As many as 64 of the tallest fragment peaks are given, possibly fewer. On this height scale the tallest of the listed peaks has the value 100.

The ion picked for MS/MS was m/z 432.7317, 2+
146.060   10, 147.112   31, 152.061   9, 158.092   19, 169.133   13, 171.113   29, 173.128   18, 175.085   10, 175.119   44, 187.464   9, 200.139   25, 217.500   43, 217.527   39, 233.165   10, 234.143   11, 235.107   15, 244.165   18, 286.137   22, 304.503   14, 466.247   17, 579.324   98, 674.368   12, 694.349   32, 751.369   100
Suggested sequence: IGDKNW(kyn)K
Confidence: likely, 70%
Competing matches: LGDFGLSR - long shot, 10%
The evidence is split between these peptides.
Neutral mass: 863.449 Da
Marked peaks (best match):
146.060   10 ?, 147.112   31 y1, 152.061   9 ?, 158.092   19 ?, 169.133   13 ?, 171.113   29 b2, 173.128   18 ?, 175.085   10 ?, 175.119   44 ?, 187.464   9 ?, 200.139   25 ?, 217.500   43 ?, 217.527   39 ?, 233.165   10 ?, 234.143   11 ?, 235.107   15 ?, 244.165   18 ?, 286.137   22 b3, 304.503   14 ?, 466.247   17 ?, 579.324   98 y4, 674.368   12 ?, 694.349   32 y5, 751.369   100 y6

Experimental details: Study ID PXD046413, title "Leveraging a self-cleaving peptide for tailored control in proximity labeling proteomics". Sample source (organism): Homo sapiens. Doxycycline induction for 24 h, then 50 uM biotin for 1 h. RIPA lysis, streptavidin bead pull-down and on-bead trypsin digestion. Nano-LC (Aurora 25 cm) with Q Exactive HF, DDA top12. Sample conditions: material: cells; extract: streptavidin pull-down of biotinylated proteins. Proteolysis: trypsin. Acquisition was done on Q Exactive HF. These are deconvoluted peaks, so an ion of higher charge, the precursor included, can appear at its 1+ m/z.